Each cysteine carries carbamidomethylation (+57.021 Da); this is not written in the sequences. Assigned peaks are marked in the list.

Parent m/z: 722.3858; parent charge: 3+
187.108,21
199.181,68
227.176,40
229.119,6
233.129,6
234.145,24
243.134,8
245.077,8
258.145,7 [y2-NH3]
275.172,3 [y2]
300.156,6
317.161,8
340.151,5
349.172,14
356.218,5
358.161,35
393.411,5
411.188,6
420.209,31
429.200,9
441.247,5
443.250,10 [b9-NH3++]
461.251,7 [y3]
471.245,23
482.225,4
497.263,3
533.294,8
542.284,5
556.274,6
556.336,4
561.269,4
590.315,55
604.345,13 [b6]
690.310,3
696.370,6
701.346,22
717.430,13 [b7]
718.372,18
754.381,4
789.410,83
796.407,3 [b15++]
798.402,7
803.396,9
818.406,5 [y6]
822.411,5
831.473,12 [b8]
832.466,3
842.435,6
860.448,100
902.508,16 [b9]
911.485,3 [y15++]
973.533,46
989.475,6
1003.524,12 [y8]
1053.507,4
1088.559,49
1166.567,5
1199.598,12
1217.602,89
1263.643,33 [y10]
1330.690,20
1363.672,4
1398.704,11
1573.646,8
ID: KGGTFLLNAPYGKDEIWQK (very high)
Formula: C101H153N25O28
Mass error: +1.8 ppm
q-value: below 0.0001
Residues whose order the peaks leave open: K1-T4, F5-L6, P10-Y11, G12-K13, D14-E15, Q18-K19

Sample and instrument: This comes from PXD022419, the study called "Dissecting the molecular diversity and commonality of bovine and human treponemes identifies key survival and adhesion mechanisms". The sample: organism: Treponema phagedenis; material: cell pellet. Digest: trypsin. These spectra were measured on Q Exactive.